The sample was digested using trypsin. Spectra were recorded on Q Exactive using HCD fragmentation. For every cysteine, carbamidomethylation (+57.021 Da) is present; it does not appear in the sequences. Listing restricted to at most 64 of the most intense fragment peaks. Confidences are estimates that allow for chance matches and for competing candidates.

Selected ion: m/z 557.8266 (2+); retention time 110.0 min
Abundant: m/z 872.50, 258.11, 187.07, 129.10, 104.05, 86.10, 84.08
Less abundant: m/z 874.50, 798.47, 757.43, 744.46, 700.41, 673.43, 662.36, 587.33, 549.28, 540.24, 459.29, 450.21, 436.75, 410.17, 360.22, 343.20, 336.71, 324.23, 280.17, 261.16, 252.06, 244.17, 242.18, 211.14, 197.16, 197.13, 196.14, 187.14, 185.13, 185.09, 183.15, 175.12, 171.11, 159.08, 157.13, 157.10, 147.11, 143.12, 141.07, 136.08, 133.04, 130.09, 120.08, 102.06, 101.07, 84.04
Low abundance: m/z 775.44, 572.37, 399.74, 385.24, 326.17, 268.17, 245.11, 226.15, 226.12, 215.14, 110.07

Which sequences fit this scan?
* GEALATLVVNK | 99%

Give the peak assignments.
147.11 y1 | 261.16 y2 | 360.22 y3 | 459.29 y4 | 572.37 y5 | 673.43 y6 | 744.46 y7 | 187.07 b2 | 258.11 b3 | 129.10 y1-H2O | 130.09 y1-NH3 | 343.20 y3-NH3 | 159.08 a2 | 385.24 ATLV internal | 84.04 imm(E-H2O) | 84.08 imm(K-NH3) | 86.10 imm(L/I) | 102.06 imm(E)